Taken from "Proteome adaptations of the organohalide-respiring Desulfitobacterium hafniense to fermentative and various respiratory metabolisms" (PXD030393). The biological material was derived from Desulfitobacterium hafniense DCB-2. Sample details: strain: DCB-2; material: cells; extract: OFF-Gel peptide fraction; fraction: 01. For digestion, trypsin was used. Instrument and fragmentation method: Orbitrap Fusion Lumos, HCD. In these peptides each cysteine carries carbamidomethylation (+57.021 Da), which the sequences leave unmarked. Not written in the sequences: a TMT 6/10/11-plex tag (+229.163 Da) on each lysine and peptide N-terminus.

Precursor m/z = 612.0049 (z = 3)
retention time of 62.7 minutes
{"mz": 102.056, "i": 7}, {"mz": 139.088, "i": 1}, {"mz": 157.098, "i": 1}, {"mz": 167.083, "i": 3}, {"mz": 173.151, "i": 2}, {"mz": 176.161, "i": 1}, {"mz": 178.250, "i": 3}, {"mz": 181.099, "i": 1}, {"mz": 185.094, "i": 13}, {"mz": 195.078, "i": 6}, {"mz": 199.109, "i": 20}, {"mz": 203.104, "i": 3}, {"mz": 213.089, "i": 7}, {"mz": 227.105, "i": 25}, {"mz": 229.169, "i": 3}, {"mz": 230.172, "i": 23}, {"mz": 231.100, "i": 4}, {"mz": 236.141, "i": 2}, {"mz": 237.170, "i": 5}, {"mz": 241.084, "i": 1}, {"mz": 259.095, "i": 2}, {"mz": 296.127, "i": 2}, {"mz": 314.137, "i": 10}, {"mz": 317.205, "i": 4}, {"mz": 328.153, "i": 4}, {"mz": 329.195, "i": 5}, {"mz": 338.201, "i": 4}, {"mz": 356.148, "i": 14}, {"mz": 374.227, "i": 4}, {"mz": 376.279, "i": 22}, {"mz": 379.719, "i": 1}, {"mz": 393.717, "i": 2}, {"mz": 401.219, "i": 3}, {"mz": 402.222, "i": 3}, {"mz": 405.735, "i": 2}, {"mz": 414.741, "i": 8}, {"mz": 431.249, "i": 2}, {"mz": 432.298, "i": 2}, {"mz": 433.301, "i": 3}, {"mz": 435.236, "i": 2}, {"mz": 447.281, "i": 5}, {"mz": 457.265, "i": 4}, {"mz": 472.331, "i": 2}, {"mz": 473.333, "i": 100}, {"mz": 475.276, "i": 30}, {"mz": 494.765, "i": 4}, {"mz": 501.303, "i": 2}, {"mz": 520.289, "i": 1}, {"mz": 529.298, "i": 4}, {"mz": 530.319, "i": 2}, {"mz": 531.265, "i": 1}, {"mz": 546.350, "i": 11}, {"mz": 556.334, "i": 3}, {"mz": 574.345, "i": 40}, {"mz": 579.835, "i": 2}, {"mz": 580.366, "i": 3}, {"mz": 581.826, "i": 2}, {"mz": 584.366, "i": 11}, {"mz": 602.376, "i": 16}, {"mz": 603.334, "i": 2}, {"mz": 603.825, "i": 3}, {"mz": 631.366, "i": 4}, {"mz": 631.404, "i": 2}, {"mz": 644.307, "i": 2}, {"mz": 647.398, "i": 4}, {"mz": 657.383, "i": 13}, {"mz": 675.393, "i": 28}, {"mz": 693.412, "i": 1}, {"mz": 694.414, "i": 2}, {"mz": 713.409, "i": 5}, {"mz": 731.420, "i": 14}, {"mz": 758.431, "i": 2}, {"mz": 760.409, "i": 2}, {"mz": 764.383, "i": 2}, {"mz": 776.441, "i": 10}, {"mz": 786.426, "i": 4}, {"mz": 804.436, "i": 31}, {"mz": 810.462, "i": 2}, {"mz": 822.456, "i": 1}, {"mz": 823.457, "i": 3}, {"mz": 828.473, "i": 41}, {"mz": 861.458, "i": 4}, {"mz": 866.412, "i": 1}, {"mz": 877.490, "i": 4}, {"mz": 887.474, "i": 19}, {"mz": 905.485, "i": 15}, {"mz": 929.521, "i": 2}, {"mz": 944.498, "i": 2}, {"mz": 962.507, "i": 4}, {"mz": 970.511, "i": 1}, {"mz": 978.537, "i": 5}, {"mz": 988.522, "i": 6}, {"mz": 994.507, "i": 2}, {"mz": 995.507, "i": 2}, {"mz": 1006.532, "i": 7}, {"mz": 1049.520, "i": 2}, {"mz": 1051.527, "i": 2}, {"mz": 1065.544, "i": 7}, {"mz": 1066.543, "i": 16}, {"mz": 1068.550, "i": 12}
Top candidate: SGTVTETTPEEPK - 99%
Molecular formula: C73[13C]8H134N16[15N]2O29
Matched intensity: 78%
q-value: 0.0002
Taxon: Desulfitobacterium hafniense
Measured neutral mass: 1832.993 Da
Ion assignments:
- 473.33: y2
- 828.47: y5
- 574.35: b4
- 804.44: b6
- 475.28: b3
- 675.39: b5
- 227.11: internal-PE
- 230.17: tag ion
- 376.28: y1
- 199.11: internal-TP
- 887.47: b7-H2O
- 602.38: y3
- 905.49: b7
- 731.42: y4
- 356.15: internal-PEE
- 657.38: b5-H2O
- 185.09: internal-TT-H2O
- 546.35: a4
- 584.37: y3-H2O
- 776.44: a6
- 414.74: y5²⁺
- 213.09: internal-TE-H2O
- 1006.53: b8
- 102.06: immonium E
- 988.52: b8-H2O
- 237.17: y2²⁺
- 447.28: a3
- 713.41: y4-H2O
- 978.54: a8
- 786.43: b6-H2O
- 231.10: internal-TE
- 877.49: a7
- 317.21: b1
- 374.23: b2
- 647.40: a5
- 328.15: internal-TPE
- 457.27: b3-H2O
- 203.10: internal-TT
- 556.33: b4-H2O
- 259.10: internal-EE
- 405.74: y5-H2O²⁺
- 810.46: y5-H2O
- 929.52: y6
- 241.08: internal-EE-H2O
- 181.10: internal-TP-H2O